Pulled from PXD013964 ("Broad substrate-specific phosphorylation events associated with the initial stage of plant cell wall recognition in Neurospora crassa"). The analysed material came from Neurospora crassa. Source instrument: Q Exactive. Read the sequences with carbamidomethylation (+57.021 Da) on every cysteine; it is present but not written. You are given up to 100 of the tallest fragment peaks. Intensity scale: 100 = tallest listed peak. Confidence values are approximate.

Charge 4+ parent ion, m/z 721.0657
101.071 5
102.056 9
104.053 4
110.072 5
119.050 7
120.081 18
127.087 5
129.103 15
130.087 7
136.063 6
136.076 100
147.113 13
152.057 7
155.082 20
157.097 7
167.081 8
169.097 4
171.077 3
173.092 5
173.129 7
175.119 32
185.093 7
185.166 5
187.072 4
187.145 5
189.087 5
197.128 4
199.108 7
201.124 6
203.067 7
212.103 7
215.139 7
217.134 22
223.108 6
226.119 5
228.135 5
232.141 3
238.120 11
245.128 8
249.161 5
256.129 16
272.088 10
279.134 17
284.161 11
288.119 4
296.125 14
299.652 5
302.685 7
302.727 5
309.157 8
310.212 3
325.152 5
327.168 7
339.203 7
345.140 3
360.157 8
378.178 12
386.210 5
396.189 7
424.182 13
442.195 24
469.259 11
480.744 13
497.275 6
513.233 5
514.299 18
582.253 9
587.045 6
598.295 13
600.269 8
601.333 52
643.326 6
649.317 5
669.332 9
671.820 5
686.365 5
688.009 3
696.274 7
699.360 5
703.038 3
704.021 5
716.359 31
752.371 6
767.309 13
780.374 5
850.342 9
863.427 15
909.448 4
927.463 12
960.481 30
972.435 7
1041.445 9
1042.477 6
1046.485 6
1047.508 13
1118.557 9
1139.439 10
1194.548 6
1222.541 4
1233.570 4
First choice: none found
Measured neutral mass: 2880.234 Da